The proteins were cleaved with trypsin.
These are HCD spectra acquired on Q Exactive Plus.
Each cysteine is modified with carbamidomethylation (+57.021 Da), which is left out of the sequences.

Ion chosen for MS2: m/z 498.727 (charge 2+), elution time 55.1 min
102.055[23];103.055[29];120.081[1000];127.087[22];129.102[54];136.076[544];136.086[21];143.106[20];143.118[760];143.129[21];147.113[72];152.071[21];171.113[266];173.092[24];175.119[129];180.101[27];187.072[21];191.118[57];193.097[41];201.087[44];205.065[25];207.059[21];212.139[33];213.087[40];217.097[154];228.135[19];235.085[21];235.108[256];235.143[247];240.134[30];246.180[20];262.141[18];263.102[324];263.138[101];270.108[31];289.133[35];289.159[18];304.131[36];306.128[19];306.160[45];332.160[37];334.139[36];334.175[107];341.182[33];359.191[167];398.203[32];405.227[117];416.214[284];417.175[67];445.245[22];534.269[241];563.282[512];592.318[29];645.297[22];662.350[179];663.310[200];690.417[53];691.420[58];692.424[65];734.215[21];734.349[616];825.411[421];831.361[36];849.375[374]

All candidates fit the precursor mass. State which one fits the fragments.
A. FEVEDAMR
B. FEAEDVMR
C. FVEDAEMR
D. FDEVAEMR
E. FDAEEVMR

Candidate E.

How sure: 0.99
Peak labels: 175.119: y1, 306.160: y2, 405.227: y3, 534.269: y4, 663.310: y5, 332.160: y5(2+), 734.349: y6, 849.375: y7, 263.102: b2, 334.139: b3, 289.133: y2-NH3, 645.297: y5-H2O, 831.361: y7-H2O, 235.108: a2, 173.092: internal AE-CO, 187.072: internal DA, 201.087: internal AE, 102.055: Imm-E, 120.081: Imm-F
Apparently also in the isolation window: AVYVFGPDK (2+, m/z 498.26): 147.113: y1, 171.113: b2, 262.141: y2, 334.175: b3, 359.191: y3, 416.214: y4, 563.282: y5, 662.350: y6, 825.411: y7